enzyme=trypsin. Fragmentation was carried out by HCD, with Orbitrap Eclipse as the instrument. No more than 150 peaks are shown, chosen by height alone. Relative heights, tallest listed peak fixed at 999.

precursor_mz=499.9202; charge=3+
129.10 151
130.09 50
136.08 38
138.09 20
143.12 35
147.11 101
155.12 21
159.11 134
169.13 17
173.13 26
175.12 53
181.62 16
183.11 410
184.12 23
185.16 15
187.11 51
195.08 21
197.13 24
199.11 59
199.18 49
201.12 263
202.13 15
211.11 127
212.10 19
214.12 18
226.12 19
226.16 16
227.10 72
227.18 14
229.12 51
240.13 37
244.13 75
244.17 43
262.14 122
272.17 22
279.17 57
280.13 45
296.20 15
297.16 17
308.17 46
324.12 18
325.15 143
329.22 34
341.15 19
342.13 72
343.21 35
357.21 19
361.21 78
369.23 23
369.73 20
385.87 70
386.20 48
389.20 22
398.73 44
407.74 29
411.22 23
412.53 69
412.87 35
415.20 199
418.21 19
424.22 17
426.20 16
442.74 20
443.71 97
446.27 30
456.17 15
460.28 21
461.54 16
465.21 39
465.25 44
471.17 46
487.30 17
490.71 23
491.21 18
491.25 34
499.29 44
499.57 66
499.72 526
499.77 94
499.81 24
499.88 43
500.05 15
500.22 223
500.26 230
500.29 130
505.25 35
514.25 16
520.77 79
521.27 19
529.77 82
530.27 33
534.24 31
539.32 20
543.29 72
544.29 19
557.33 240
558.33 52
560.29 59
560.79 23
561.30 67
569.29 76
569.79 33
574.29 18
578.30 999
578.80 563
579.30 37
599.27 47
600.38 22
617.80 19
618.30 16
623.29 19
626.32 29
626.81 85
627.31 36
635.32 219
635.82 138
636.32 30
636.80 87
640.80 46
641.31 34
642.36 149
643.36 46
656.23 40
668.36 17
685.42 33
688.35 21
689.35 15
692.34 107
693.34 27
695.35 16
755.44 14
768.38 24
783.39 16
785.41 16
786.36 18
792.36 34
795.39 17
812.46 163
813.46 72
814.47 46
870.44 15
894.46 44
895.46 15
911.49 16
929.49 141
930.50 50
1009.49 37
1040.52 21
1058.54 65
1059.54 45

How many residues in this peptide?
13 residues.

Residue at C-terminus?
K = lysine.

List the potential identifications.
EVNPEDEKPVVDK
Match confidence: 99%
Alternative assignments: nothing close

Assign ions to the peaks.
- 129.10: y1-18
- 130.09: y1-17
- 147.11: y1
- 169.13: int PV-28
- 197.13: int PV
- 199.11: int PE-28
- 201.12: a2
- 202.13: a2 13C
- 211.11: b2-18
- 212.10: int NP
- 214.12: int VN
- 226.16: int KP
- 227.10: int PE
- 229.12: b2
- 244.13: y2-18
- 262.14: y2
- 279.17: y5(2+)
- 296.20: int PVV
- 324.12: int PED-18
- 325.15: b3-18
- 341.15: int NPE
- 342.13: int PED
- 361.21: y3
- 385.87: y10(3+)
- 386.20: y10(3+) 13C
- 398.73: y7-18(2+)
- 407.74: y7(2+)
- 411.22: int PVVD
- 456.17: int NPED
- 460.28: y4
- 465.25: y8(2+)
- 471.17: int PEDE
- 520.77: y9-18(2+)
- 521.27: y9-18(2+) 13C
- 529.77: y9(2+)
- 530.27: y9(2+) 13C
- 539.32: y5-18
- 557.33: y5
- 558.33: y5 13C
- 569.29: y10-18(2+)
- 569.79: y10-18(2+) 13C
- 578.30: y10(2+)
- 578.80: y10(2+) 13C
- 579.30: y10(2+) 13C2
- 599.27: int PEDEK
- 626.32: y11-18(2+)
- 626.81: y11-17(2+)
- 627.31: y11-17(2+) 13C
- 635.32: y11(2+)
- 635.82: y11(2+) 13C
- 636.32: y11(2+) 13C2
- 685.42: y6
- 911.49: y8-18
- 929.49: y8
- 930.50: y8 13C
- 1040.52: y9-18
- 1058.54: y9
- 1059.54: y9 13C
Looks chimeric with: SVGIVGNQPK (2+, m/z 499.79): b2 187.11, y2 244.17, b4 357.21, y5 543.29, y6 642.36, y7 755.44, y8 812.46